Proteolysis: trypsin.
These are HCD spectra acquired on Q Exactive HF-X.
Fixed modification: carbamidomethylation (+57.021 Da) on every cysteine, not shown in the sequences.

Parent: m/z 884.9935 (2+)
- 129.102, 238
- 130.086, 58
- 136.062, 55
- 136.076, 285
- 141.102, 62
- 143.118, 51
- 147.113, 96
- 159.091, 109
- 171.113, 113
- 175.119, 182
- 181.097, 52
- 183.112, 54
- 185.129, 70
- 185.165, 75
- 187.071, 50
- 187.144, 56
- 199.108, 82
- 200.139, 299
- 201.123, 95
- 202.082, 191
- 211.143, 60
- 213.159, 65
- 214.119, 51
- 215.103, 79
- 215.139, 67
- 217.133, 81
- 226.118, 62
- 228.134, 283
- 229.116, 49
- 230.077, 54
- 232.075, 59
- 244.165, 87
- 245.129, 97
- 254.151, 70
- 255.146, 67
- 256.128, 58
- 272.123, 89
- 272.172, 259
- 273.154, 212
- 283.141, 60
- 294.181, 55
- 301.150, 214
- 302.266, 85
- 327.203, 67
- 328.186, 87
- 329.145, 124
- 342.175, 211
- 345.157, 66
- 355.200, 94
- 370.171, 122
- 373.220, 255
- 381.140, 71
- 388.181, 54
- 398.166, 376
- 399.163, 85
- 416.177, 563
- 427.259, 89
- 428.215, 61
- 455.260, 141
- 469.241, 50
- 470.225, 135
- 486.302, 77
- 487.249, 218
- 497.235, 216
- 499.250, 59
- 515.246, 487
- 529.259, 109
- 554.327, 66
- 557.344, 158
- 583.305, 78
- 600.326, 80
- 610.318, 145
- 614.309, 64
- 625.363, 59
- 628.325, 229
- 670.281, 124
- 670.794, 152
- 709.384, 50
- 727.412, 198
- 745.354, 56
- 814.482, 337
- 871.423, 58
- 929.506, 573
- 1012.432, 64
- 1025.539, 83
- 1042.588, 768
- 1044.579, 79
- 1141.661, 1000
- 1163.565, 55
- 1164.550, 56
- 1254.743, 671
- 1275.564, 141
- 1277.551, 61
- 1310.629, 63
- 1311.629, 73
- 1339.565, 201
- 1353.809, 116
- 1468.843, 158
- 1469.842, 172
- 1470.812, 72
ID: no confident match